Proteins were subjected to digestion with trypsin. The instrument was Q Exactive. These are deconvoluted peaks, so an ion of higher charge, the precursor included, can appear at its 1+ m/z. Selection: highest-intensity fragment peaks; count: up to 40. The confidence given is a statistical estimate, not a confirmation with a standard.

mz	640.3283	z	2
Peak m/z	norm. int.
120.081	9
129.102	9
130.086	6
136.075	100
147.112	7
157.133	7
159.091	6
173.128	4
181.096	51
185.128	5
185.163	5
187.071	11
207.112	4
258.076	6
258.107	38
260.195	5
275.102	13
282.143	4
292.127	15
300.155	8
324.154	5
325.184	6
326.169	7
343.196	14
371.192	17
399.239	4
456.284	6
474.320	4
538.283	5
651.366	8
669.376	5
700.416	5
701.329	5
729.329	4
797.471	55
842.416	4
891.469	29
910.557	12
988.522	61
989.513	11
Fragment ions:
mz,ion
147.112,y1
260.195,y2
891.469,y7
988.522,y8
292.127,b2
129.102,y1-H2O
130.086,y1-NH3
275.102,b2-NH3
282.143,int PPS
729.329,int PPSFNW
120.081,immonium F
136.075,immonium Y
159.091,immonium W
Best candidate: YQPPSFNWIK
ID confidence: probable, 90%
Chemical formula: C63H86N14O15
Calculated monoisotopic mass: 1278.6397 Da
Precursor error: +1.8 ppm
Bond coverage: 4 of 9
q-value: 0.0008
Neutral mass: 1278.642 Da
Residues whose order the peaks leave open: Y1-Q2, P4-W8